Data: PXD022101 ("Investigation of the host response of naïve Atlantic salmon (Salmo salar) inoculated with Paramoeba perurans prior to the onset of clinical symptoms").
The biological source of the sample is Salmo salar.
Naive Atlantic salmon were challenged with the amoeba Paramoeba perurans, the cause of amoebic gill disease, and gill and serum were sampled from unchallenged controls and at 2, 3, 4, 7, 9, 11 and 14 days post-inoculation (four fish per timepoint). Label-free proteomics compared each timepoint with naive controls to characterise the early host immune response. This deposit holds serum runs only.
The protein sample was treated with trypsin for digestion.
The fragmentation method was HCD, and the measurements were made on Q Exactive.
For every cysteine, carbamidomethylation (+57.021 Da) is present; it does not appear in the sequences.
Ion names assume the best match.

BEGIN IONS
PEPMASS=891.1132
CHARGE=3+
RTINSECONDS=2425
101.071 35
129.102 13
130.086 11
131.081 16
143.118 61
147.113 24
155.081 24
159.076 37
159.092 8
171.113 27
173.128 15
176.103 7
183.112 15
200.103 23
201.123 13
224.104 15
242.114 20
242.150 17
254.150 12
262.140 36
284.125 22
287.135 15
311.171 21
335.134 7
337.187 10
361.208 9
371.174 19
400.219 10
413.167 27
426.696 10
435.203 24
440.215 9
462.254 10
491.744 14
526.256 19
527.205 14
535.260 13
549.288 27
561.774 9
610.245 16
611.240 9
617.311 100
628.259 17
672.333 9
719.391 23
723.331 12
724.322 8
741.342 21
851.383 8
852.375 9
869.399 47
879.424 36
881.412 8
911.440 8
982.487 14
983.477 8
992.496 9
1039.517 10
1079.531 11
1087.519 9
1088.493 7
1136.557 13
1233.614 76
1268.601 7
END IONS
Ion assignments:
101.07  imm Q
129.10  y1-H2O
130.09  y1-NH3
131.08  int SA-CO
143.12  a2
147.11  y1
155.08  int PG
159.08  int SA
171.11  b2
173.13  int LS-CO
183.11  int LS-H2O
200.10  int AQ
201.12  int LS
224.10  int PGS-H2O
242.11  int PGS
242.15  int LQ
254.15  int VPG
262.14  y2
284.13  int PGE
287.14  int SAQ
361.21  y3
400.22  int QLSA
413.17  int PGEE
440.22  y8²⁺
462.25  y4
549.29  y5
617.31  y12²⁺
628.26  int PGEENT
672.33  y13-H2O²⁺
719.39  y7
879.42  y8
911.44  b9
1079.53  y10
1136.56  y11
1233.61  y12
Peptide: AVPGEENTLQLSAQPGSLCGLSTVDK
Estimated confidence: confident
Calculated monoisotopic mass: 2670.3171 Da
Cleavages seen: 12 of 25
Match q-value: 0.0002
Order taken from the database: A1-V2, P3-L9, Q10-Q14, S17-L18, G20-L21